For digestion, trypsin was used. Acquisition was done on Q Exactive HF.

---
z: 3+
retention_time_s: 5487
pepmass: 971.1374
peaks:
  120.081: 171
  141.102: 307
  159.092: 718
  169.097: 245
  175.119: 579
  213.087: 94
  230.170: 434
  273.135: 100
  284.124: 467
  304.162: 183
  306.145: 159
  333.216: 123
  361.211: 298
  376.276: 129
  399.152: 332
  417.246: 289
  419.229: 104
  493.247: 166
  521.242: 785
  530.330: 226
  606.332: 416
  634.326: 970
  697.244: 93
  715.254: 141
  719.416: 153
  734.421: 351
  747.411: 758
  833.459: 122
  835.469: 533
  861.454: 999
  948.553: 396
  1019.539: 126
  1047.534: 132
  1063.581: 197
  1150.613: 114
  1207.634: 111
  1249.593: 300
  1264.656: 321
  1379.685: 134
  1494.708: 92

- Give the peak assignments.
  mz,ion
120.081,imm F
141.102,internal PA-CO
159.092,imm W
169.097,internal PA
175.119,y1
213.087,internal DP
230.170,tag ion
284.124,internal DPA
304.162,y2
306.145,internal TGF
333.216,a1
361.211,b1
399.152,internal DPAD
417.246,y3
419.229,internal ITGF
493.247,a2
521.242,b2
530.330,y4
606.332,a3
634.326,b3
719.416,a4
734.421,y6
747.411,b4
833.459,a5
835.469,y7
861.454,b5
948.553,y8
1019.539,a6
1047.534,b6
1063.581,y9
1150.613,y10
1207.634,y11
1249.593,b8
1264.656,y12
1379.685,y13
1494.708,y14

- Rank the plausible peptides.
  [TMT6plex]-MC[Carbamidomethyl]LLNWSDPADDGGSDITGFIIER, 0.99

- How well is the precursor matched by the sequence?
  Computed m/z 971.1316, giving +5.9 ppm error.

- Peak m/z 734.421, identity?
  m/z 734.421: y6, the last 6 residues (GFIIER), charge 1+.